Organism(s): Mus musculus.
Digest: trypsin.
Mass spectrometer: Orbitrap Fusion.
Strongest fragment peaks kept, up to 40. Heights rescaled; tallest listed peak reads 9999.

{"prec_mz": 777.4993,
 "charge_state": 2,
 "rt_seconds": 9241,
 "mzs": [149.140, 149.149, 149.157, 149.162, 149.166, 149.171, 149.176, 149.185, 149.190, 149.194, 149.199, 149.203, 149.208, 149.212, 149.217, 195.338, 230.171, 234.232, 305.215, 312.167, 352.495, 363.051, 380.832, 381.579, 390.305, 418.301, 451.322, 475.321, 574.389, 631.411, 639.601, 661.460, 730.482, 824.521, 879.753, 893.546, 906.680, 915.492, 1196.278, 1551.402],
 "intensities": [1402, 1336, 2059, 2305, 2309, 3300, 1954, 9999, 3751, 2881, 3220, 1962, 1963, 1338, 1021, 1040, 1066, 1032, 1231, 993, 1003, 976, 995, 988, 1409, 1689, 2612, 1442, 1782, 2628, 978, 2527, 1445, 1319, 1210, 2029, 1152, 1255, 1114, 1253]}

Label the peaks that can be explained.
- 451.322: y1
- 661.460: y3
- 824.521: y4
- 418.301: b1
- 475.321: b2
- 574.389: b3
- 631.411: b4
- 730.482: b5
- 893.546: b6
- 390.305: a1
- 305.215: whole tag

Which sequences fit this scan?
* [TMTpro]-LGVGVYPIK[TMTpro]	99%

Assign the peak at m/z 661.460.
The peak at m/z 661.460 comes from y3, that is, the last 3 residues (PIK), charge 1+.

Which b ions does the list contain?
b1, b2, b3, b4, b5 and b6.

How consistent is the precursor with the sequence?
Error in ppm: +0.2 (calculated m/z 777.4992).

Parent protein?
Membrane-associated phosphatidylinositol transfer protein 2 (Pitpnm2, Q6ZPQ6), residues 1062 to 1070.